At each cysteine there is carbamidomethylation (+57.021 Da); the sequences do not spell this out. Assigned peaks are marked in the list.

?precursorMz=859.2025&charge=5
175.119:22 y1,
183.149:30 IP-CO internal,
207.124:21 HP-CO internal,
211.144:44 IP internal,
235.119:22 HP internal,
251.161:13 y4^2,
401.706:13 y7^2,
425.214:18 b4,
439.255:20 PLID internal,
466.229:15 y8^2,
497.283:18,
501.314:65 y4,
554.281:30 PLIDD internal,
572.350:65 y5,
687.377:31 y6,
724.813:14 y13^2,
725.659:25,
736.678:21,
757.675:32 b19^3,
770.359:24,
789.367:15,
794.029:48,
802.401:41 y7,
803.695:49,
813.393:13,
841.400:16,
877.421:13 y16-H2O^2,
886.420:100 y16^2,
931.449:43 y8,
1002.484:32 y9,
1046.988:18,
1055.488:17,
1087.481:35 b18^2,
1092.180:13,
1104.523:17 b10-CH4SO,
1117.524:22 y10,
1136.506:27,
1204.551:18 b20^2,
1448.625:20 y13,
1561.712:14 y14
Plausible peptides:
  SSIHNFM(+15.99)THPEFRIEDSEPHIPLIDDTDAEDDAPTKR	highly likely
PTMs: oxidation on M7
Chemical formula: C184H279N51O66S
Precursor mass error: -0.1 ppm
Share of listed intensity explained: 73%
Species: Homo sapiens
Neutral mass: 4290.976 Da

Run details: Biological source: Homo sapiens. The sample: clinical group: histologically normal; time: fetal; material: ovary; extract: basic reversed-phase peptide fractionation; method: basic reversed-phase fractionation, LTQ Orbitrap Elite; fraction: 24. Proteins were cut into peptides with trypsin. Tandem mass spectra were obtained by HCD.